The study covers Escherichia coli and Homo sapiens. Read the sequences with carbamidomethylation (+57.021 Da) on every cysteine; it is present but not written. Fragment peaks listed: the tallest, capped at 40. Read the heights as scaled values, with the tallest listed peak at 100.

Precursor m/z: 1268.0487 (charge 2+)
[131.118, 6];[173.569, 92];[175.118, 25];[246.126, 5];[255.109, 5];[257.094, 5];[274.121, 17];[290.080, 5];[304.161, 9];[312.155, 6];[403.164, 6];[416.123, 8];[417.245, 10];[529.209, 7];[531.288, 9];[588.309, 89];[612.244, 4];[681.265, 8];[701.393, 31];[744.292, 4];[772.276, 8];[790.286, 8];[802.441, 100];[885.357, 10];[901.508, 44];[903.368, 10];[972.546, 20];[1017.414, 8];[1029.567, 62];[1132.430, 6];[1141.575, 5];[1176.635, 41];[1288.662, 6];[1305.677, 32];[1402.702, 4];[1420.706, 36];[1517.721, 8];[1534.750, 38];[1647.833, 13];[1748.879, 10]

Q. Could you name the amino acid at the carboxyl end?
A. Arginine [R].

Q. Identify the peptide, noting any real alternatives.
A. LCEGS(ph)CTLNDEFGAVTIGNIER
ID confidence: probable

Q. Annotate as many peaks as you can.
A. [(175.118, "y1+"), (304.161, "y2+"), (417.245, "y3+"), (531.288, "y4+"), (588.309, "y5+"), (701.393, "y6+"), (802.441, "y7+"), (901.508, "y8+"), (972.546, "y9+"), (1029.567, "y10+"), (1176.635, "y11+"), (1305.677, "y12+"), (1420.706, "y13+"), (1534.750, "y14+"), (1647.833, "y15+"), (1748.879, "y16+"), (274.121, "b2+"), (403.164, "b3+"), (1288.662, "y12-NH3+"), (1402.702, "y13-H2O+"), (1517.721, "y14-NH3+"), (529.209, "b5-H3PO4+"), (790.286, "b7-H3PO4+"), (903.368, "b8-H3PO4+"), (1017.414, "b9-H3PO4+"), (1132.430, "b10-H3PO4+"), (246.126, "a2+"), (290.080, "internal-CE")]